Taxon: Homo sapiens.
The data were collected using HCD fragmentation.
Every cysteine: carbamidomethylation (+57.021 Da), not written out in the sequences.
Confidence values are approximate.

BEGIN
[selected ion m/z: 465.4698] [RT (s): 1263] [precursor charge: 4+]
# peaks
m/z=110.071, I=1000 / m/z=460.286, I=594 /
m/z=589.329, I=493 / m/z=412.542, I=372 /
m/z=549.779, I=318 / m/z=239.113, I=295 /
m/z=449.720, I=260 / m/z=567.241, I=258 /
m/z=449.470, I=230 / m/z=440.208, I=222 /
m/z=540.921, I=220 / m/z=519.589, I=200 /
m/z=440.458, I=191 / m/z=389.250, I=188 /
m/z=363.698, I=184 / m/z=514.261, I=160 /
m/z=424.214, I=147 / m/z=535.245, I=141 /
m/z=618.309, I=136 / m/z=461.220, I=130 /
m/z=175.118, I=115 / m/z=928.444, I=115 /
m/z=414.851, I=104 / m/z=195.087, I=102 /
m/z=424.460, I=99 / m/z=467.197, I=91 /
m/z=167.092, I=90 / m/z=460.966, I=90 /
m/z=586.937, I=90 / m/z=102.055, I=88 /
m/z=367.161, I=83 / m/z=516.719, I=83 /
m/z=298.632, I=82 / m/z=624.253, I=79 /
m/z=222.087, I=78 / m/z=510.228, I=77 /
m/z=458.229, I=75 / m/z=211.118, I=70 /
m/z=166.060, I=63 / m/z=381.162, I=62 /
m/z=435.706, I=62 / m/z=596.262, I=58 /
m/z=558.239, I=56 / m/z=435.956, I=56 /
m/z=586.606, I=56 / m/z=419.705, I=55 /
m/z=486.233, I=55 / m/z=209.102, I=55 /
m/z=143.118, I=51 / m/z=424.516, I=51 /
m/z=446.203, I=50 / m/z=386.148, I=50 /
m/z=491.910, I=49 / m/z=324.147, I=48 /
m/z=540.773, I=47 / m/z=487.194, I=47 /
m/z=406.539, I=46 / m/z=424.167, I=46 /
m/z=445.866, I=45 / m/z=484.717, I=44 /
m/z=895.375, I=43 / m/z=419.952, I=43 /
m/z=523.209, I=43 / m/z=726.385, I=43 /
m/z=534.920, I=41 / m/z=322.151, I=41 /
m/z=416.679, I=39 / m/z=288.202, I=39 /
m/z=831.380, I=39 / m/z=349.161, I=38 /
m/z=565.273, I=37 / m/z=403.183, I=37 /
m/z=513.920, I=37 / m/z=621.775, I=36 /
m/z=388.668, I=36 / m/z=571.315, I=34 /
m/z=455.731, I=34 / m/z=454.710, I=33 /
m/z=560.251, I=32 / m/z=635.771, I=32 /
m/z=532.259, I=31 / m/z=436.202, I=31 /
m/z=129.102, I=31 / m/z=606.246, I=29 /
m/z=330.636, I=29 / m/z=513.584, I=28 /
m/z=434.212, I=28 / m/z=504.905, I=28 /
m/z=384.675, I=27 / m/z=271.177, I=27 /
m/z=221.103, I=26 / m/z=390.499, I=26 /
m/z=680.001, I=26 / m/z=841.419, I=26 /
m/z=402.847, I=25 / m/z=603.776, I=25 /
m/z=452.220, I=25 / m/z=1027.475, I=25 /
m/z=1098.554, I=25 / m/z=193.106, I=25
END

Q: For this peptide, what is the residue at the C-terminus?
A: Arginine, R.

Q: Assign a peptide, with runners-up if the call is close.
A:
* THM[Oxidation]THHAVSDHEATLR (confident)

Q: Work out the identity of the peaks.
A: 102.055 (immonium E), 110.071 (immonium H), 175.118 (y1), 209.102 (internal HA), 211.118 (a2), 221.103 (b2-H2O), 239.113 (b2), 271.177 (y2-NH3), 288.202 (y2), 322.151 (b3-CH4SO), 363.698 (y6 2+), 381.162 (b6 2+), 386.148 (b3), 389.250 (y3), 412.542 (y11 3+), 416.679 (b7 2+), 440.208 (y15 4+), 440.458 (y15 4+ 13C), 449.470 (precursor-CH4SO 4+), 449.720 (precursor-CH4SO 4+ 13C), 458.229 (y12 3+), 460.286 (y4), 460.966 (precursor-H2O 4+), 461.220 (precursor-H2O 4+ 13C), 467.197 (b12 3+), 487.194 (b4), 491.910 (y13 3+), 514.261 (y9 2+), 523.209 (internal HM[Oxidation]TH), 540.773 (y10-H2O 2+), 540.921 (y14 3+), 549.779 (y10 2+), 558.239 (b10-H2O 2+), 567.241 (b10 2+), 571.315 (y5-H2O), 586.606 (y15 3+), 586.937 (y15 3+ 13C), 589.329 (y5), 596.262 (a5), 606.246 (b5-H2O), 618.309 (y11 2+), 624.253 (b5), 635.771 (b11 2+), 726.385 (y6), 841.419 (y7), 928.444 (y8), 1098.554 (y10)